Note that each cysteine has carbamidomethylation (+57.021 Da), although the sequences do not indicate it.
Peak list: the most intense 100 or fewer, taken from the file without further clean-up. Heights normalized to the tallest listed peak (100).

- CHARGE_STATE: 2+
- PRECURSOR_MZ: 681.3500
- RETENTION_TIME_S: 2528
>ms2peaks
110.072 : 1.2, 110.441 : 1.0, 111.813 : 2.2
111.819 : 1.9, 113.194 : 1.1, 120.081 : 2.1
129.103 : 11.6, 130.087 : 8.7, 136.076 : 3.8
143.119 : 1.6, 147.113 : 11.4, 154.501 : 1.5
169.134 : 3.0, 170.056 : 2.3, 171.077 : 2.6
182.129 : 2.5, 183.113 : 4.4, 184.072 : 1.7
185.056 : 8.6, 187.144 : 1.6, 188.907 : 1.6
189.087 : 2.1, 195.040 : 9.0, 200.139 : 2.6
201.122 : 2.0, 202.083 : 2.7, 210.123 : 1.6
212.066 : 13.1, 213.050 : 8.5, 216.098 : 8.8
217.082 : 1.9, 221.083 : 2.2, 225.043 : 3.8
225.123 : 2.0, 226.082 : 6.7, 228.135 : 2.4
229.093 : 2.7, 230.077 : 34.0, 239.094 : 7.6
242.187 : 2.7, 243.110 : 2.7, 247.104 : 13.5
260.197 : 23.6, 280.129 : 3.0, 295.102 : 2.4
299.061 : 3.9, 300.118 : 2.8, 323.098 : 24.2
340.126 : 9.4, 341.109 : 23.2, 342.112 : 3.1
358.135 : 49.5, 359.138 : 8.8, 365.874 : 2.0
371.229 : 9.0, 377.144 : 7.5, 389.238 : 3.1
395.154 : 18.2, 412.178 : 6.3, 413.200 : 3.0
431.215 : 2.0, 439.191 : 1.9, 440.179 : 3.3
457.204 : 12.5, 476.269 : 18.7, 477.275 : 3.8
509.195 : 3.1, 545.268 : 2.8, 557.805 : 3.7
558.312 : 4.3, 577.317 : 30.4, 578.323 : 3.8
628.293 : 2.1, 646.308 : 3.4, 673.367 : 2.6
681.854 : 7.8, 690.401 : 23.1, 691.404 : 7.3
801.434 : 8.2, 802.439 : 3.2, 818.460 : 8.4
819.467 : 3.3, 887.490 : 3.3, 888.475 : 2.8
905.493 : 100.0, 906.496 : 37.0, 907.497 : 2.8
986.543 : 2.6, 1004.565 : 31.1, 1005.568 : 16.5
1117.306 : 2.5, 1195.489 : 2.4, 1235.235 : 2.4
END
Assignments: y1 +K at 147.11, y2 +L at 260.20, y3 +E at 389.24, y4 +S at 476.27, y5 +T at 577.32, y6 +L at 690.40, y7 +Q at 818.46, y8 +S at 905.49, y9 +V at 1004.57, b2 +DN at 230.08, b3 +Q at 358.14, b4 +V at 457.20, y1-H2O at 129.10, y1-NH3 at 130.09, y2-H2O at 242.19, y3-H2O at 371.23, y7-NH3 at 801.43, y8-H2O at 887.49, y9-H2O at 986.54, y10-H2O^2 at 557.81, b2-H2O at 212.07, b2-NH3 at 213.05, b3-H2O at 340.13, b3-NH3 at 341.11, b4-H2O at 439.19, b4-NH3 at 440.18, a2 at 202.08, int. TS-H2O at 171.08, int. TS at 189.09, int. QV-CO at 200.14, int. SQ at 216.10, int. SE at 217.08, int. QV at 228.14, int. NQ at 243.11, int. LTSE at 431.22, b3-NH3 isotope at 342.11, b3 isotope at 359.14, y4 isotope at 477.28, y10-H2O^2 isotope at 558.31, y5 isotope at 578.32, y6 isotope at 691.40, y7-NH3 isotope at 802.44, y7 isotope at 819.47, y8 isotope at 906.50, y8 2nd isotope at 907.50, y9 isotope at 1005.57
Plausible peptides:
* DNQVSQLTSELK 99%
Modifications: none
Elemental formula: C56H96N16O23
Precursor mass error: +1.5 ppm
Share of listed intensity explained: 74%
Bonds covered: 10 of 11
From protein: Collectin-11 (COLEC11, Q9BWP8)
Taxon: Homo sapiens
Neutral mass: 1360.685 Da
Order not shown by the fragments: D1-N2

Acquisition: Organism(s): Homo sapiens. Note that fragmentation was by HCD.